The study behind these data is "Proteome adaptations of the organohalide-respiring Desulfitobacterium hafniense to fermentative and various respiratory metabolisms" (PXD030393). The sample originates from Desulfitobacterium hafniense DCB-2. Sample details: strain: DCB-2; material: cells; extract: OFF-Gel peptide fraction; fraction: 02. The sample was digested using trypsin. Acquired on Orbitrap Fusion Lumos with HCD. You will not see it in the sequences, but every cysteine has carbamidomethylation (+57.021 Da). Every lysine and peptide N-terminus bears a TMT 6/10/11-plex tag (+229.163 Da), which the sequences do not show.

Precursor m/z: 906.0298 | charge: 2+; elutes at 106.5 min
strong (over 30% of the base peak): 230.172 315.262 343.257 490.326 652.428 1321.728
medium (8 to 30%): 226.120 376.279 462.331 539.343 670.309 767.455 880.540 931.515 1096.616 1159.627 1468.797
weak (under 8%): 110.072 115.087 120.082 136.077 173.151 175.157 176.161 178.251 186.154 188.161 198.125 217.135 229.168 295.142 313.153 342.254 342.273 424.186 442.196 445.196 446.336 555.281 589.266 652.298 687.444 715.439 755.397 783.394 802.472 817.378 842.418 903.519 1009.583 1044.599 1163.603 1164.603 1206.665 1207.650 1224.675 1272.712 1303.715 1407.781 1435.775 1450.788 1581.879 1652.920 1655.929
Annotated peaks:
230.172	tag ion
343.257	b1
490.326	b2
315.262	a1
652.428	y3
1321.728	y9
1159.627	b8
376.279	y1
539.343	y2
767.455	y4
1096.616	y7
1468.797	y10
880.540	y5
462.331	a2
670.309	PQSELD internal
226.120	PQ internal
931.515	b6
1009.583	y6
715.439	b4
1272.712	b9
442.196	PQSE internal
1224.675	y8
313.153	PQS internal
1207.650	y8-NH3
903.519	a6
802.472	b5
1044.599	b7
1435.775	b10
1303.715	y9-H2O
687.444	a4
555.281	PQSEL internal
445.196	SELD internal
198.125	PQ-CO internal
295.142	PQS-H2O internal
1407.781	a10
136.077	immonium Y
1450.788	y10-H2O
1206.665	y8-H2O
120.082	immonium F
Proposed sequence: IFPQSELDLYK
Est. probability: 0.99
Modifications: only the fixed ones | Calculated mass: 1810.0282 Da | Explained intensity: 88% | Cleavages seen: 10 of 10 | Protein: Flagellar hook-length control protein (Dhaf_4126, B8FTP3) | Neutral mass: 1810.045 Da | Order not fixed by the main ion series: none